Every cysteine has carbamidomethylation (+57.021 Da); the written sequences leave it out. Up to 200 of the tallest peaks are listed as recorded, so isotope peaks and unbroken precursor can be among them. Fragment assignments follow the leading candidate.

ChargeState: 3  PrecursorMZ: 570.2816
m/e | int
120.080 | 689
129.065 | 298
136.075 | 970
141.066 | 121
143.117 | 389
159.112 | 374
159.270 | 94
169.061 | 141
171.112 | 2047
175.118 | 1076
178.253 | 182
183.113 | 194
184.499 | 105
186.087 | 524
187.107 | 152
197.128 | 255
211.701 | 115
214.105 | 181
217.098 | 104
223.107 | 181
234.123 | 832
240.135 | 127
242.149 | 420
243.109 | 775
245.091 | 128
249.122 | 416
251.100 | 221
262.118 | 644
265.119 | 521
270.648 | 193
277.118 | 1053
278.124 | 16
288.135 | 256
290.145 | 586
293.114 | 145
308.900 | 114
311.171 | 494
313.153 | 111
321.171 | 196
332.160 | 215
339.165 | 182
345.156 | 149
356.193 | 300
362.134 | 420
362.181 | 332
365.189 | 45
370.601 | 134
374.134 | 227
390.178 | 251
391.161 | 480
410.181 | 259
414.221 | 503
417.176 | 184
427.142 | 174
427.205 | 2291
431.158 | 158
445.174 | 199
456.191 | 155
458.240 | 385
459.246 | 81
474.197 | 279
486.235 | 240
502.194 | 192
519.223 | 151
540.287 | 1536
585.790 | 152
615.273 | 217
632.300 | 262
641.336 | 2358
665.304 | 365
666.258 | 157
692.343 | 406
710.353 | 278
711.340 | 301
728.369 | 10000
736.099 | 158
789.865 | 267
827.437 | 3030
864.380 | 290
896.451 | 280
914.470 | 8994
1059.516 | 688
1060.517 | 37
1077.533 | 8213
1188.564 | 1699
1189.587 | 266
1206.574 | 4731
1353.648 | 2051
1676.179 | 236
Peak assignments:
| m/z | ion |
|---|---|
| 175.118 | y1 |
| 290.145 | y2 |
| 427.205 | y3 |
| 214.105 | y3 2+ |
| 540.287 | y4 |
| 270.648 | y4 2+ |
| 641.336 | y5 |
| 321.171 | y5 2+ |
| 728.369 | y6 |
| 827.437 | y7 |
| 414.221 | y7 2+ |
| 914.470 | y8 |
| 1077.533 | y9 |
| 1206.574 | y10 |
| 1353.648 | y11 |
| 171.112 | b2 |
| 242.149 | b3 |
| 356.193 | b4 |
| 632.300 | b6 |
| 710.353 | b13 2+ |
| 410.181 | y3-NH3 |
| 711.340 | y6-NH3 |
| 896.451 | y8-H2O |
| 1059.516 | y9-H2O |
| 1188.564 | y10-H2O |
| 789.865 | y14-NH3 2+ |
| 339.165 | b4-NH3 |
| 486.235 | b5-NH3 |
| 615.273 | b6-NH3 |
| 864.380 | b8-H2O |
| 143.117 | a2 |
| 129.065 | internal-GA |
| 159.112 | internal-SV-CO |
| 186.087 | internal-AN |
| 187.107 | internal-SV |
| 223.107 | internal-YS-CO |
| 234.123 | internal-NF-CO |
| 243.109 | internal-GAN |
| 249.122 | internal-FE-CO |
| 251.100 | internal-YS |
| 262.118 | internal-NF |
| 265.119 | internal-EY-CO |
| 277.118 | internal-FE |
| 293.114 | internal-EY |
| 390.178 | internal-GANF |
| 391.161 | internal-NFE |
| 120.080 | imm. F |
| 136.075 | imm. Y |
| 278.124 | internal-FE iso1 |
| 1060.517 | y9-H2O iso1 |
Putative IDs: {"LGANFEYSVSTLHDR": 0.99}
Modified residues: none
Calculated monoisotopic mass: 1707.8216 Da
Explained intensity: 89%
Backbone bonds with an ion: 13 of 14
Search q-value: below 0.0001
Residues whose order the peaks leave open: L1-G2

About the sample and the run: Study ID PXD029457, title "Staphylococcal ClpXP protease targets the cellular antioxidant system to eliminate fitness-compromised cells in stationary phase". The sample originates from Staphylococcus aureus. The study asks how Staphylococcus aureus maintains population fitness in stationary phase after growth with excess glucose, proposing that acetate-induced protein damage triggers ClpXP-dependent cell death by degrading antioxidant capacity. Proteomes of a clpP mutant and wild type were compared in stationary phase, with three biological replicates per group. The proteins underwent trypsin digestion. The mass spectrometer was Orbitrap Fusion Lumos.